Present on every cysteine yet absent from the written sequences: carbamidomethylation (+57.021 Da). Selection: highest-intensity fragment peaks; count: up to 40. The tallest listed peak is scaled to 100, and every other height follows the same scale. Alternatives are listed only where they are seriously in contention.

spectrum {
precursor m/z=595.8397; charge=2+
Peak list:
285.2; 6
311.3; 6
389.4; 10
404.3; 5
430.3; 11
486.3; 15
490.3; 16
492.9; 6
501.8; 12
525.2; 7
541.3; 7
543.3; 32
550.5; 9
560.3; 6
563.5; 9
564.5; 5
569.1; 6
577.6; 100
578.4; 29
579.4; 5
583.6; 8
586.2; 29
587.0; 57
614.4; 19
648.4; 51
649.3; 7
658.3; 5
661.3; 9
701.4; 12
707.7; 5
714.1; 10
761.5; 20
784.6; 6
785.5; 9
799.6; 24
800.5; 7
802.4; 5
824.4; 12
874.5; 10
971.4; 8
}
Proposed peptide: STQLLASTTLR 0.99
Modifications: none
Formula: C50H91N15O18
What each peak is:
389.4  y3
430.3  b4
490.3  y4
492.9  y9-H2O^2+
501.8  y9^2+
525.2  b5-H2O
543.3  b5
560.3  y5-NH3
577.6  y5
578.4  y5 13C
587.0  p-H2O^2+
614.4  b6
648.4  y6
649.3  y6 13C
701.4  b7
761.5  y7
784.6  b8-H2O
785.5  b8-NH3
802.4  b8
874.5  y8

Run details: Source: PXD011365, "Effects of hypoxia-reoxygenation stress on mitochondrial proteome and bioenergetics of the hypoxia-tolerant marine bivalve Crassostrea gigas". Derived from Magallana gigas. Experimental condition: material: gill mitochondria; extract: phosphoprotein-enriched mitochondrial proteins. Proteolysis: trypsin. Expect fragment mass errors of up to 0.5 m/z.